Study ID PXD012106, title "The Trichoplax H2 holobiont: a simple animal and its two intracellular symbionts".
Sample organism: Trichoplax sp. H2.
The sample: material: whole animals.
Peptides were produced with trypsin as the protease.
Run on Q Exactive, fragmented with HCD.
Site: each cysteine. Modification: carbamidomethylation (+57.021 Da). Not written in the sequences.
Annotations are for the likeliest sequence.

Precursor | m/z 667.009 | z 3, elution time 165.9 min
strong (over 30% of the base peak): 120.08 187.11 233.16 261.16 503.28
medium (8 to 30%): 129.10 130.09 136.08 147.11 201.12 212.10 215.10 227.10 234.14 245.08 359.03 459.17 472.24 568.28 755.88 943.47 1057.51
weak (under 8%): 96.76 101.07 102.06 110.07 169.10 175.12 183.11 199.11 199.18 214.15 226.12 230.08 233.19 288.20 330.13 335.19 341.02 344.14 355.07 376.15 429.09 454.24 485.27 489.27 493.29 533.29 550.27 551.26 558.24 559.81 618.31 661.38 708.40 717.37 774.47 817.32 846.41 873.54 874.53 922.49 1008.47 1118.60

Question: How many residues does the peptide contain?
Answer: The peptide has 18 residues.

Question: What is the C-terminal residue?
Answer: K (lysine).

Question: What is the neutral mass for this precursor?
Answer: 1998.005 Da, calculated as (m/z − 1.00728) × 3.

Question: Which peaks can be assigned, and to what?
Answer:
  233.16 a(2)
  120.08 Imm-F
  503.28 y(5)
  261.16 b(2)
  187.11 VD-CO internal
  129.10 y(1)-H2O
  234.14 y(2)
  943.47 y(9)
  147.11 y(1)
  215.10 VD internal
  472.24 y(9)²⁺
  130.09 y(1)-NH3
  755.88 y(14)²⁺
  568.28 PNNKN internal
  227.10 PE internal
  1057.51 y(10)
  212.10 PN internal
  335.19 y(3)
  199.11 PE-CO internal
  717.37 y(7)
  485.27 y(5)-H2O
  618.31 y(6)
  454.24 PNNK internal
  846.41 y(8)
  344.14 EVD internal
  169.10 PA internal
  489.27 b(4)
  102.06 Imm-E

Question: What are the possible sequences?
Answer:
1. FLLDPNNKNPEVDPATSK (confident, 99%)

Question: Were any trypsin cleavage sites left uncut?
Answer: The chain stayed uncut after K8, which makes 1.